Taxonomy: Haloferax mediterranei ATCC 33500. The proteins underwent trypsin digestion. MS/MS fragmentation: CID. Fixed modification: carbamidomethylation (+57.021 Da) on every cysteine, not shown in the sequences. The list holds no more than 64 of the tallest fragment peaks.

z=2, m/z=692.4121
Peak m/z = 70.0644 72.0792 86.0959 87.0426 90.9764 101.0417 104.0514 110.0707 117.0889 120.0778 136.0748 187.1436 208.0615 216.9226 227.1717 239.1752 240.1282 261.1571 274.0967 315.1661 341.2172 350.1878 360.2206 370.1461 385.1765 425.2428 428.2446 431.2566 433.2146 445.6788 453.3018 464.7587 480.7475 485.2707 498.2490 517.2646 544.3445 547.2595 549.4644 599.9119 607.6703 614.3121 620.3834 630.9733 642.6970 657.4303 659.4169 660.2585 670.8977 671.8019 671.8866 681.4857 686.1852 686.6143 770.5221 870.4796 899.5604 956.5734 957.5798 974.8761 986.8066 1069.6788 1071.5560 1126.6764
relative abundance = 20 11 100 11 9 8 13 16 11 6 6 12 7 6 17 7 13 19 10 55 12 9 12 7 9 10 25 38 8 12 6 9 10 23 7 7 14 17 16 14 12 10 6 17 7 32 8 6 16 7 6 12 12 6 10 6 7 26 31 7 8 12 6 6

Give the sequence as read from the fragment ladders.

The precursor ion (m/z 692.4121, charge 2+) has a neutral mass of 1382.810 Da.

Take water plus a proton (19.018) as the start and read the y series from the C-terminus:
y2 261.1571: +242.1393 = possibly E + L/I, or K + N
y3 360.2206: +99.0635 = V
y4 431.2566: +71.0360 = A
y5 544.3445: +113.0879 = L/I
y6 657.4303: +113.0858 = L/I
y7 770.5221: +113.0918 = L/I
y8 899.5604: +129.0383 = E
y9 956.5734: +57.0130 = G
y11 1126.6764: +170.1030 = possibly A + V, or G + L/I
Difference between MH+ and the last y ion: 257.14 = possibly E + K, or R + T

b ions, from the N-terminus, starting at a proton (1.007):
b? 315.1661: +314.1588 = possibly K + W
b? 428.2446: +113.0785 = L/I
b? 485.2707: +57.0261 = G
b? 614.3121: +129.0414 = E

Joining the ladders at b 315.1661 and y 1126.6764: 57.02 = G

Combined: [gap 257.14]GLGELLLAV[gap 242.1393]. These steps give only the mass of each gap. L stands for leucine or isoleucine, which have the same mass.

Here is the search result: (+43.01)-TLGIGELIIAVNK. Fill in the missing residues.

(+43.01)-TL accounts for the 257.14 gap (calc. 257.138).
NK accounts for the 242.1393 gap (calc. 242.138).
Whole peptide: calculated 1382.813 Da, measured 1382.810.

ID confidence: high, 90%
Fragment ions: 86.0959 -> imm. L/I; 315.1661 -> b(3); 431.2566 -> y(4); 657.4303 -> y(6); 957.5798 -> y(9) iso1; 956.5734 -> y(9); 428.2446 -> b(4); 485.2707 -> b(5); 261.1571 -> y(2); 544.3445 -> y(5); 360.2206 -> y(3); 341.2172 -> LGIG internal; 1069.6788 -> y(10); 72.0792 -> imm. V; 770.5221 -> y(7); 614.3121 -> b(6); 899.5604 -> y(8); 1126.6764 -> y(11); 620.3834 -> y(12)^2